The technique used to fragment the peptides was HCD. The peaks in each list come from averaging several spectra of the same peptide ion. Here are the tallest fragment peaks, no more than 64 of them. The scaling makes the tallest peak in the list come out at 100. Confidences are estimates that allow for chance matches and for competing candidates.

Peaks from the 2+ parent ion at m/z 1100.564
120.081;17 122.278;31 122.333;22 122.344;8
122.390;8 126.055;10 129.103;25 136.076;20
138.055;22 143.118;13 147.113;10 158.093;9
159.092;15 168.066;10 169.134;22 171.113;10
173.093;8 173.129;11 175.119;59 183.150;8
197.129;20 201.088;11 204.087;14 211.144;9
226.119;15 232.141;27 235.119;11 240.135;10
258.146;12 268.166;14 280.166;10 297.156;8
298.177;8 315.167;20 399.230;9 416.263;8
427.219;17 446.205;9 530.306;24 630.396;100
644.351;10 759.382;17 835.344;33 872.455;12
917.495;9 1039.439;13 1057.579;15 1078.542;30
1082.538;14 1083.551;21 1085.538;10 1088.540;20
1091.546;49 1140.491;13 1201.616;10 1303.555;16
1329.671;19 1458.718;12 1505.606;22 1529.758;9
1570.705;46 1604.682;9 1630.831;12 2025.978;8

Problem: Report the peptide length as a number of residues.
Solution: Residues: 21.

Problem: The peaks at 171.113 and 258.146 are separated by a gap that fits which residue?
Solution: Here the gap is 87.033, a match for serine (S) with its residue mass of 87.032.

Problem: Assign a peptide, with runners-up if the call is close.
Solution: GISLAQTAEGALSEIN[+0.9840]NNLQR
Assignment confidence: 85%
Other candidates: GISLAQTAEGALSEINN[+0.9840]NLQR (prob. 10%)
The site of the modification is ambiguous.

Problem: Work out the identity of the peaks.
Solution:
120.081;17[unassigned] 122.278;31[unassigned] 122.333;22[unassigned] 122.344;8[unassigned]
122.390;8[unassigned] 126.055;10[unassigned] 129.103;25[unassigned] 136.076;20[unassigned]
138.055;22[unassigned] 143.118;13[a2] 147.113;10[unassigned] 158.093;9[y1-NH3]
159.092;15[unassigned] 168.066;10[unassigned] 169.134;22[unassigned] 171.113;10[b2]
173.093;8[unassigned] 173.129;11[unassigned] 175.119;59[y1] 183.150;8[unassigned]
197.129;20[unassigned] 201.088;11[unassigned] 204.087;14[unassigned] 211.144;9[unassigned]
226.119;15[unassigned] 232.141;27[unassigned] 235.119;11[unassigned] 240.135;10[b3-H2O]
258.146;12[b3] 268.166;14[unassigned] 280.166;10[unassigned] 297.156;8[unassigned]
298.177;8[unassigned] 315.167;20[unassigned] 399.230;9[y3-NH3] 416.263;8[y3]
427.219;17[unassigned] 446.205;9[unassigned] 530.306;24[y4] 630.396;100[unassigned]
644.351;10[y5] 759.382;17[y6] 835.344;33[unassigned] 872.455;12[y7]
917.495;9[unassigned] 1039.439;13[unassigned] 1057.579;15[unassigned] 1078.542;30[unassigned]
1082.538;14[unassigned] 1083.551;21[unassigned] 1085.538;10[unassigned] 1088.540;20[y9]
1091.546;49[precursor-H2O 2+] 1140.491;13[unassigned] 1201.616;10[y10] 1303.555;16[unassigned]
1329.671;19[y12] 1458.718;12[y13] 1505.606;22[unassigned] 1529.758;9[y14]
1570.705;46[unassigned] 1604.682;9[unassigned] 1630.831;12[y15] 2025.978;8[b20]

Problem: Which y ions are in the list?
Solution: y1, y3, y4, y5, y6, y7, y9, y10, y12, y13, y14 and y15.